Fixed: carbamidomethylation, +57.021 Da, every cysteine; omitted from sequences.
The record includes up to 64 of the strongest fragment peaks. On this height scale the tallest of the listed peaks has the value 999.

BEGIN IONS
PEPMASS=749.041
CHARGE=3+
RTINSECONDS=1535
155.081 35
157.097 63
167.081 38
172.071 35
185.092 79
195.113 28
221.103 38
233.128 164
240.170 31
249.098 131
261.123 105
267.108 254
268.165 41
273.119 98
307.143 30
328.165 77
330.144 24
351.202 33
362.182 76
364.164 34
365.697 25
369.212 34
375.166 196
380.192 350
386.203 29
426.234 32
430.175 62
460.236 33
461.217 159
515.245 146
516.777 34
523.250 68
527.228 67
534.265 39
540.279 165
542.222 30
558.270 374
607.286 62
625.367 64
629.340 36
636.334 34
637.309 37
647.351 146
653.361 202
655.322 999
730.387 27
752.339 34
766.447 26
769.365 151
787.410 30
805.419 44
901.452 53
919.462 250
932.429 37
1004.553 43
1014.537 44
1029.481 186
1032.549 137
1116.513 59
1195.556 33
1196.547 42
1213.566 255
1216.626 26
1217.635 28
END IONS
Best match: EHLPGITGNLPSPYNPPPGCK
Certainty: 0.99
Modified residues: only the fixed ones
Share of listed intensity explained: 89%
Bond coverage: 16 of 20
Source protein: Oligopeptide transport ATP-binding protein AppD (appD, B5Y897)
Position in protein: 278-298
Protein's organism: Coprothermobacter proteolyticus
Observed mass: 2244.101 Da
Order not shown by the fragments: E1-H2, P4-G5, T7-G8, C20-K21
Fragment assignments: 307.143: y2+ | 364.164: y3+ | 461.217: y4+ | 558.270: y5+ | 655.322: y6+ | 328.165: y6++ | 769.365: y7+ | 932.429: y8+ | 1029.481: y9+ | 515.245: y9++ | 1116.513: y10+ | 1213.566: y11+ | 607.286: y11++ | 267.108: b2+ | 380.192: b3+ | 534.265: b5+ | 647.351: b6+ | 805.419: b8+ | 919.462: b9+ | 460.236: b9++ | 1032.549: b10+ | 516.777: b10++ | 1216.626: b12+ | 752.339: y7-NH3+ | 1195.556: y11-H2O+ | 1196.547: y11-NH3+ | 249.098: b2-H2O+ | 362.182: b3-H2O+ | 629.340: b6-H2O+ | 730.387: b7-H2O+ | 365.697: b7-H2O++ | 787.410: b8-H2O+ | 901.452: b9-H2O+ | 1014.537: b10-H2O+ | 1004.553: a10+ | 155.081: int. PG | 157.097: int. PS-CO | 167.081: int. PS-H2O | 172.071: int. GN | 185.092: int. PS | 195.113: int. PP | 233.128: int. PY-CO | 261.123: int. PY | 268.165: int. LPG | 273.119: int. TGN | 369.212: int. PGIT | 375.166: int. PYN | 386.203: int. ITGN | 426.234: int. PGITG | 540.279: int. PGITGN | 1217.635: b12+ isotope

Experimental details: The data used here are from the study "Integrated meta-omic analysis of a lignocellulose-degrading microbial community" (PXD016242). The sample: organism: SEM1b microbial consortium (Ruminiclostridium thermocellum, Coprothermobacter proteolyticus, Methanothermobacter thermautotrophicus and others); material: cells from culture; medium: spruce cellulose medium; time: 13 h. Proteins were proteolysed with trypsin. Instrument and fragmentation method: Q Exactive, HCD.